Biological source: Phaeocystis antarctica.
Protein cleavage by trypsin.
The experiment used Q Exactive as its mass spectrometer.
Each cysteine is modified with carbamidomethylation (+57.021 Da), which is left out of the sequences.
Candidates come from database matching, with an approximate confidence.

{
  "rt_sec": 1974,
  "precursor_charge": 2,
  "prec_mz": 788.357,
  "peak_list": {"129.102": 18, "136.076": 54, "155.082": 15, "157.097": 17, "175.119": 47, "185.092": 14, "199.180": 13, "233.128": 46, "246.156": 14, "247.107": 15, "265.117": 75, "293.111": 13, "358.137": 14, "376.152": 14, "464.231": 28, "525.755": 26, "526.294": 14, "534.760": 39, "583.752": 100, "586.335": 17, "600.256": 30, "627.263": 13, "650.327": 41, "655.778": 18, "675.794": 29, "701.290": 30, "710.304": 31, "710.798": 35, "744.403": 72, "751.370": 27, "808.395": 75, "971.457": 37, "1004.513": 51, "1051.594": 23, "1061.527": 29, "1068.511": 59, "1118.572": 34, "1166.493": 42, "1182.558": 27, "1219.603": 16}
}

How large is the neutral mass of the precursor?
By the relation M = (m/z − 1.00728) × 2, M is 1574.699 Da.

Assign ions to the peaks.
[(175.12, "y1+ +R"), (246.16, "y2+ +A"), (464.23, "y4+ +AM(+15.99)"), (650.33, "y6+ +SV"), (751.37, "y7+ +T"), (808.40, "y8+ +G"), (971.46, "y9+ +Y"), (1068.51, "y10+ +P"), (534.76, "y10++"), (1182.56, "y12+ +GG"), (293.11, "b2+ +EY"), (744.40, "y8-CH4SO+"), (1004.51, "y10-CH4SO+"), (525.76, "y10-H2O++"), (1061.53, "y11-CH4SO+"), (1219.60, "y13-CH4SO+"), (376.15, "b3-H2O+"), (265.12, "a2+"), (155.08, "int. GP"), (136.08, "imm. Y")]

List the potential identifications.
EYTGGPYGTSVAM(+15.99)AR
Estimated confidence: very high, 99%

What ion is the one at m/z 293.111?
The peak at m/z 293.111 is assigned to b2+, which represents the first 2 residues (EY), charge 1+.

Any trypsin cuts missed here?
There are none.

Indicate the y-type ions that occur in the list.
y1, y2, y4, y6, y7, y8, y9, y10 and y12.